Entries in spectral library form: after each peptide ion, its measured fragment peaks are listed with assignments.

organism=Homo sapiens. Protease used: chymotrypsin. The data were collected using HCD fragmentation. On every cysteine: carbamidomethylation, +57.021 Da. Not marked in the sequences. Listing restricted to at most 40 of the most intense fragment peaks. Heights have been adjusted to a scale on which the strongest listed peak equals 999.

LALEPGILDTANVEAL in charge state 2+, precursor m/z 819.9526
427.26/999[b4] 1208.66/986[b12] 694.42/949[b7] 881.48/735 203.14/719[y2]
185.13/680[b2] 1010.52/650 298.21/648[b3] 782.41/603 314.17/507[y3-H2O]
243.13/473[internal-LE] 496.28/454[internal-PGILD] 1212.65/359[y12] 807.50/339[b8] 1094.61/316[b11]
399.26/316[a4] 515.25/305 229.12/303[internal-LD] 157.13/251[a2] 1081.56/234
581.33/233[b6] 1307.72/210[b13] 381.25/206[internal-PGIL] 614.32/205 268.17/197[internal-PGI]
743.36/186 993.50/184 343.16/179[internal-NVE] 253.19/167 538.81/166
332.18/165[y3] 1023.57/165[b10] 765.38/161 501.23/151 565.37/147
214.12/145[internal-NV] 668.36/143 922.53/142[b9] 992.51/142 201.09/140[internal-EA]
P(correct): 0.99

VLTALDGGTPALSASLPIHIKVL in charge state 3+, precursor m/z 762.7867
819.55/999[y7] 1177.73/791[y11] 1458.91/777[y14] 185.17/759[a2] 729.96/681[y14²⁺]
213.16/657[b2] 895.02/410[y18²⁺] 1019.66/392[y9] 367.23/389[b4-H2O] 1090.70/342[y10]
359.27/331[y3] 237.12/323 314.21/307[b3] 385.25/304[b4] 296.20/296[b3-H2O]
951.56/271[y19²⁺] 609.41/256[y5] 166.09/254 173.09/250[internal-TA] 1290.82/250[y12]
837.50/249[y17²⁺] 1041.51/241 1037.60/240[y21²⁺] 1190.56/240 942.44/231
249.13/230 688.45/207[internal-PIHIKV] 286.18/191[internal-LTA] 589.38/187[internal-PIHIK] 932.63/163[y8]
664.41/158 461.29/157[internal-LPIH] 810.44/155[b9-H2O] 401.20/150[internal-TALD] 987.08/148[y20²⁺]
886.51/143 178.32/135 331.13/130[internal-DGGT] 282.18/121[internal-PAL] 498.33/120[b5]
P(correct): 0.99

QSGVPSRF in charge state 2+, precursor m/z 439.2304
506.27/999[y4] 430.23/330[precursor-H2O²⁺] 662.36/276[y6] 664.38/202 187.14/190
356.69/183[b7²⁺] 129.10/180 327.17/166 253.64/152[y4²⁺] 749.40/134[y7]
359.20/126 198.09/94[b2-H2O] 170.09/93 354.18/84[b4-H2O] 489.25/81[y4-NH3]
326.18/76 409.22/68[y3] 101.07/65[a1] 216.10/58[b2] 171.08/58
549.35/53 255.11/53[b3-H2O] 421.22/52 341.19/47[internal-PSR] 309.16/44
199.07/44[b2-NH3] 515.29/44 632.32/43 347.69/39[b7-H2O²⁺] 188.10/38[a2]
605.34/36[y5] 273.12/36[b3] 178.31/35 181.06/33 488.26/33[y4-H2O]
120.08/33[immonium F] 217.08/32 324.17/28 517.31/28 305.16/25[y2-NH3]
P(correct): 0.99